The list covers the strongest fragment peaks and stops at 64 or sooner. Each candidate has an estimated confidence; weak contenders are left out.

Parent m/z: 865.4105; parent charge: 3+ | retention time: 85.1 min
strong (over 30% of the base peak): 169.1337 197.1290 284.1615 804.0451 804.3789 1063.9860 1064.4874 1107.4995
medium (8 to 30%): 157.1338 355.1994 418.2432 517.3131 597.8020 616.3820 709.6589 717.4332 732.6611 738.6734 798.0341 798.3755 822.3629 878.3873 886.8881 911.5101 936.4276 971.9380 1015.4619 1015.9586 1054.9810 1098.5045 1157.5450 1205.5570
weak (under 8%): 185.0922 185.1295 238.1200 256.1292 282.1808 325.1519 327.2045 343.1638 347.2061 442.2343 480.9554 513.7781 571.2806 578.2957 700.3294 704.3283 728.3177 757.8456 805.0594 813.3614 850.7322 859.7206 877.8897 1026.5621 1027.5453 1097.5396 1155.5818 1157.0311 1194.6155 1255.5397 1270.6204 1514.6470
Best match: AIPVSPSAVEEDEDEDGHTVVATAR [99%]
PTMs: none
Chemical formula: C108H172N30O44
Error: -1.8 ppm
Backbone bonds with an ion: 20 of 24
Organism: Homo sapiens
Peak assignments: 157.1338 [a(2)], 169.1337 [internal PV-CO], 185.0922 [internal SP], 185.1295 [b(2)], 197.1290 [internal PV], 238.1200 [internal PSA-H2O], 256.1292 [internal PSA], 282.1808 [b(3)], 284.1615 [internal PVS], 343.1638 [internal SPSA], 347.2061 [y(3)], 355.1994 [internal PSAV], 418.2432 [y(4)], 513.7781 [y(10)²⁺], 517.3131 [y(5)], 578.2957 [y(11)²⁺], 616.3820 [y(6)], 700.3294 [y(13)²⁺], 717.4332 [y(7)], 757.8456 [y(14)²⁺], 804.0451 [y(23)³⁺], 804.3789 [y(23)³⁺+i], 813.3614 [y(15)-H2O²⁺], 822.3629 [y(15)²⁺], 877.8897 [y(16)-H2O²⁺], 878.3873 [y(16)-H2O²⁺+i], 886.8881 [y(16)²⁺], 911.5101 [y(9)], 936.4276 [y(17)²⁺], 971.9380 [y(18)²⁺], 1015.4619 [y(19)²⁺], 1015.9586 [y(19)²⁺+i], 1054.9810 [y(20)-H2O²⁺], 1063.9860 [y(20)²⁺], 1064.4874 [y(20)²⁺+i], 1098.5045 [y(21)-H2O²⁺], 1107.4995 [y(21)²⁺], 1155.5818 [y(11)], 1157.0311 [y(22)²⁺], 1205.5570 [y(23)²⁺], 1270.6204 [y(12)]

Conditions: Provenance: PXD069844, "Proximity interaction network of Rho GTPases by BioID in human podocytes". The sample is from Homo sapiens. Conditions of this sample: material: immortalized podocytes, streptavidin pulldown; treatment: BioID bait Rac1; genotype: wild type. Protease used: trypsin. Acquisition was done on Orbitrap Fusion.